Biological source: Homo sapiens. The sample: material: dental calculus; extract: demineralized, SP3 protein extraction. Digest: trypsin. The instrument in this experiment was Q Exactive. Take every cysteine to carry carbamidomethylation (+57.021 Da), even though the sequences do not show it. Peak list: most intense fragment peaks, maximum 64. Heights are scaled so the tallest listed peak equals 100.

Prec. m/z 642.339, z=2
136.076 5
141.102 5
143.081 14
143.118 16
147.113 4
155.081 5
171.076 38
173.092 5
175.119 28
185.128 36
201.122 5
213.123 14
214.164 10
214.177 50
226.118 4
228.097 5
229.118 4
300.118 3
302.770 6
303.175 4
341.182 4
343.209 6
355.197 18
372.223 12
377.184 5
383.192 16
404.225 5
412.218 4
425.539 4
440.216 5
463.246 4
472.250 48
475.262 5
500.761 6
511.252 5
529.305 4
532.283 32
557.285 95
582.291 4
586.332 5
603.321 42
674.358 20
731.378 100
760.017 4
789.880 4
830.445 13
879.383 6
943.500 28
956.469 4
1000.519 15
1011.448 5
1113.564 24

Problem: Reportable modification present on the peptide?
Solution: Yes. Modification entry: oxidation on P3 and oxidation on P5.

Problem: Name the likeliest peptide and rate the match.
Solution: GIP[Oxidation]GP[Oxidation]VGAAGATGAR
Match confidence: probable

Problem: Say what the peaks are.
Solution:
143.081  AA internal
143.118  a2+
155.081  AT-H2O internal
171.076  P[Oxidation]G internal
173.092  AT internal
175.119  y1+
185.128  P[Oxidation]V-CO internal
213.123  P[Oxidation]V internal
303.175  y3+
341.182  b4+
383.192  P[Oxidation]GP[Oxidation]V internal
404.225  y4+
412.218  P[Oxidation]VGAA internal
440.216  P[Oxidation]GP[Oxidation]VG internal
463.246  y11-H2O++
472.250  y11++
475.262  y5+
500.761  y12++
511.252  P[Oxidation]GP[Oxidation]VGA internal
532.283  y6+
557.285  y13++
603.321  y7+
674.358  y8+
731.378  y9+
830.445  y10+
943.500  y11+
1000.519  y12+
1113.564  y13+

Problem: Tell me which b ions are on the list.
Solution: b4.

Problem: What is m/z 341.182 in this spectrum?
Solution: The peak at m/z 341.182 is b4+: the first 4 residues (GIPG), charge 1+.

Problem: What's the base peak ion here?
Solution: The ion observed at m/z 731.378 is y9+. It represents the last 9 residues (GAAGATGAR), charge 1+.

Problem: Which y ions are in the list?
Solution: y1, y3, y4, y5, y6, y7, y8, y9, y10, y11, y12 and y13.